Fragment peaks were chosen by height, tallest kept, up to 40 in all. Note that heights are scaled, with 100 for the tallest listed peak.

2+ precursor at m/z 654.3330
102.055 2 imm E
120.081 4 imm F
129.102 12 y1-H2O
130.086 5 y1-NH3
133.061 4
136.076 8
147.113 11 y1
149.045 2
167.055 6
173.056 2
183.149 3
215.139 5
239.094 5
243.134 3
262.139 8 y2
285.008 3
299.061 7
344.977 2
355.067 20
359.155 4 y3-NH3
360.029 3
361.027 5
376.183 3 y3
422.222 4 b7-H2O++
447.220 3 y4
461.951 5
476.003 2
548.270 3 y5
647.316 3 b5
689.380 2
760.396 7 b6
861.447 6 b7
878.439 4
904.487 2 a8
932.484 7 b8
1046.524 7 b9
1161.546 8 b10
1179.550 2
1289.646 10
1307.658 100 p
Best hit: RVEFS[+27.9949]ITANDK
Confidence in the match: 0.45
Competing matches: [+27.9949]-RVEFSITANDK [0.30]
Localization is not certain.

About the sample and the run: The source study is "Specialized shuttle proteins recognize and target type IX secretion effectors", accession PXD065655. The biological source of the sample is Flavobacterium johnsoniae. Conditions of this sample: strain: CJ1827 (streptomycin-resistant derivative of ATCC 17061); material: cell lysate; medium: Casitone Yeast Extract (CYE); extract: anti-GFP co-immunoprecipitation after DSSO cross-linking. Digestion protease: trypsin. The peptides were measured on Q Exactive Plus. Peaks come from MaxQuant's processed lists, in which most multiply charged fragments are given as 1+.